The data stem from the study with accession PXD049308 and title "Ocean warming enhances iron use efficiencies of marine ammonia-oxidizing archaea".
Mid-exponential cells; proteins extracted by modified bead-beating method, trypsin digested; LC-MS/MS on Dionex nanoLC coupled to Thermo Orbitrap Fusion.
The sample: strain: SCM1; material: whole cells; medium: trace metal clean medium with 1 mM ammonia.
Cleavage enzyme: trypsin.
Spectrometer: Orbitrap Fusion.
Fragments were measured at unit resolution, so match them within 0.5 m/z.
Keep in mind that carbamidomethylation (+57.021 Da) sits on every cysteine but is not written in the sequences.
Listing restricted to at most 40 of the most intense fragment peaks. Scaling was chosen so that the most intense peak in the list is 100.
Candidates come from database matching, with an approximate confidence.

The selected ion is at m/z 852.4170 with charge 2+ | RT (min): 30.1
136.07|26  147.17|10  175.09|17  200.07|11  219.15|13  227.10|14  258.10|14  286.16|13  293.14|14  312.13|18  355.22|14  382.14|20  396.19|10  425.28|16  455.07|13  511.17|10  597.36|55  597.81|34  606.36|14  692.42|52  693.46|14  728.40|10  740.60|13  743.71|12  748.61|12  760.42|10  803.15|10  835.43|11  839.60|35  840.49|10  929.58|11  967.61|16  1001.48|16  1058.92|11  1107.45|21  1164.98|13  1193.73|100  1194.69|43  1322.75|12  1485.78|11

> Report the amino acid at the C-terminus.
Arginine, written R.

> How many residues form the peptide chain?
Peptide length = 14 residues.

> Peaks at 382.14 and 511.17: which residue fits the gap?
The match is glutamate (E): gap 129.03, residue mass 129.04.

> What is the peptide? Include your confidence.
SMYEPEQFPGLIHR
How sure: confident

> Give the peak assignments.
136.07 immonium Y | 175.09 y1 | 219.15 b2 | 312.13 y2 | 382.14 b3 | 425.28 y3 | 511.17 b4 | 597.36 y10^2 | 692.42 y6 | 693.46 y6 iso1 | 743.71 y12^2 | 839.60 y7 | 840.49 y7 iso1 | 967.61 y8 | 1193.73 y10 | 1194.69 y10 iso1 | 1322.75 y11 | 1485.78 y12

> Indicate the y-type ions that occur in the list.
y1, y2, y3, y6, y7, y8, y10, y11 and y12.

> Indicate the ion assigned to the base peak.
The signal at m/z 1193.73 is annotated y10: the last 10 residues (PEQFPGLIHR), charge 1+.

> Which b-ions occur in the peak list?
b2, b3 and b4.